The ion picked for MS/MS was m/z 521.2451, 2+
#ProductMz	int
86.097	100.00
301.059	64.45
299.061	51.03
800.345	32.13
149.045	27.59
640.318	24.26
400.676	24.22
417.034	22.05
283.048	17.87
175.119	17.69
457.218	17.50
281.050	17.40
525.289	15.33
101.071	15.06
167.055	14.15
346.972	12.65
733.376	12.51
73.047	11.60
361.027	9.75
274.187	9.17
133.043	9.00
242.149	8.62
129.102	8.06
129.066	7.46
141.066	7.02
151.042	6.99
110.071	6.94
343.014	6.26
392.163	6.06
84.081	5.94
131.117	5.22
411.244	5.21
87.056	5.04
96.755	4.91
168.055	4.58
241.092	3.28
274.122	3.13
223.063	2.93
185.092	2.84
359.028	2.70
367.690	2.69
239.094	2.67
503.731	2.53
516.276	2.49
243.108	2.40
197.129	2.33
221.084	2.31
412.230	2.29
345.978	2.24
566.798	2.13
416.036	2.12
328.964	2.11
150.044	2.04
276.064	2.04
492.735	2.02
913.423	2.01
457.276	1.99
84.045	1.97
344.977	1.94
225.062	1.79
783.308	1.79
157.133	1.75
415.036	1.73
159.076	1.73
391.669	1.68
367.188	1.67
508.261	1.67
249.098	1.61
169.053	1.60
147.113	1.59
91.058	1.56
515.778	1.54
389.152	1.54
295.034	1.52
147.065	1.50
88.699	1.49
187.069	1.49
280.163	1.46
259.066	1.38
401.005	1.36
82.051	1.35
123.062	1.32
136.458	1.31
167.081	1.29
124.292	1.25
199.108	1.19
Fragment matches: 175.12 (y1 +R); 274.19 (y2 +V); 411.24 (y3 +H); 525.29 (y4 +N); 640.32 (y5 +D); 800.35 (y6 +C[Carbamidomethyl]); 400.68 (y6 2+); 913.42 (y7 +L); 457.22 (y7 2+); 492.74 (y8 2+ +A); 129.07 (b2 +GA); 242.15 (b3 +L); 508.26 (y4-NH3); 391.67 (y6-H2O 2+); 392.16 (y6-NH3 2+); 101.07 (a2); 274.12 (internal-LC[Carbamidomethyl]); 276.06 (internal-C[Carbamidomethyl]D); 86.10 (imm. L/I); 87.06 (imm. N); 110.07 (imm. H); 133.04 (imm. C(cam))
Best match: GALC[Carbamidomethyl]DNHVR, probability 0.90
Modified residues: carbamidomethylation on C4
Molecular formula: C41H68N16O14S
Monoisotopic mass: 1040.4822 Da
Share of listed intensity explained: 44%
From protein: Rieske domain-containing protein (TRIADDRAFT_59728, B3S697)
Position in protein: 39-47
Observed mass: 1040.476 Da

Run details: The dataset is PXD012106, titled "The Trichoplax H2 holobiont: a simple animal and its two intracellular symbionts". Origin (species): Trichoplax sp. H2. Digestion enzyme: trypsin. Measured on Q Exactive (HCD).